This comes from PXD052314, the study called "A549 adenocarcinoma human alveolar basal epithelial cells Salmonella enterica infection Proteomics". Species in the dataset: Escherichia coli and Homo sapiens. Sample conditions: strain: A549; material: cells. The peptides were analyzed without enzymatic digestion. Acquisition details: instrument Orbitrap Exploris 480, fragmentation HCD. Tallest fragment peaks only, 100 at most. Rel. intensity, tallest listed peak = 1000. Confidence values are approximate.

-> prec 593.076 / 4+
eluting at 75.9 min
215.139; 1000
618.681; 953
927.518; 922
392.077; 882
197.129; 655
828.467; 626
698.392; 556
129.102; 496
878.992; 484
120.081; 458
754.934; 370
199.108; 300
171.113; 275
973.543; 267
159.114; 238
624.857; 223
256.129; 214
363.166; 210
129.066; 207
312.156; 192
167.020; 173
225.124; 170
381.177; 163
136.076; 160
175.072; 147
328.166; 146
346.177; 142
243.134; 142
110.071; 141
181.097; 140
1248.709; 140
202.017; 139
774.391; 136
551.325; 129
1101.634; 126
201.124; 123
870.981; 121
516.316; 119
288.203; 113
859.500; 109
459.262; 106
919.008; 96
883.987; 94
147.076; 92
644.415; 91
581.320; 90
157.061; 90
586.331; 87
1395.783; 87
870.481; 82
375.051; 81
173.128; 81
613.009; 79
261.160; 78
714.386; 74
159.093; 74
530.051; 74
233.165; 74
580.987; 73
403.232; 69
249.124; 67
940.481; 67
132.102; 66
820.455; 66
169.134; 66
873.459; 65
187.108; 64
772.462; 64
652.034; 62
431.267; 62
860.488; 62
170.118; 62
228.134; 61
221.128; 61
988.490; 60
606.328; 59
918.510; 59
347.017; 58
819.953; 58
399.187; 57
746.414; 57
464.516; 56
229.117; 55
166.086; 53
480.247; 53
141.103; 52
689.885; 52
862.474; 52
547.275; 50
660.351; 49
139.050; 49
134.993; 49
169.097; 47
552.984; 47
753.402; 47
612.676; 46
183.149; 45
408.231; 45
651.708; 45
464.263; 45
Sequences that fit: {"EISSVPTFLFFKNSQKIDRL": "99%"}
Formula: C110H173N27O31
Calculated mass: 2368.2791 Da
Backbone bonds with an ion: 17 of 19
From protein: Glutaredoxin-3 (GLRX3, O76003)
Residues: 81-100
Species: Homo sapiens
Identified fragments: y1 132.102, y2 288.203, y3 403.232, y4 516.316, y5 644.415, y6 772.462, y7 859.500, y8 973.543, y9 1101.634, y9(2+) 551.325, y10 1248.709, y10(2+) 624.857, y11 1395.783, y11(2+) 698.392, y12(2+) 754.934, y13(2+) 828.467, y14(2+) 878.992, y14(3+) 586.331, y15(2+) 927.518, y15(3+) 618.681, y16(3+) 651.708, b2 243.134, y12-NH3(2+) 746.414, y13-NH3(2+) 819.953, y14-NH3(2+) 870.481, y15-H2O(2+) 918.510, y15-NH3(2+) 919.008, b2-H2O 225.124, b3-H2O 312.156, b4-H2O 399.187, a2 215.139, internal SS-CO 147.076, internal SS-H2O 157.061, internal SV-CO 159.114, internal SV-H2O 169.097, internal VP-CO 169.134, internal PT-CO 171.113, internal IS-CO 173.128, internal SS 175.072, internal PT-H2O 181.097, internal SV 187.108, internal VP 197.129, internal PT 199.108, internal IS 201.124, internal TF-CO 221.128, internal ID 229.117, internal FL-CO 233.165, internal TF 249.124, internal FL 261.160, internal PTF-H2O 328.166, internal PTF 346.177, internal FLF 408.231, internal PTFL 459.262, internal PTFLF 606.328, internal PTFLFF 753.402, immonium F 120.081, y13-NH3(2+) 13C 820.455, y14-NH3(2+) 13C 870.981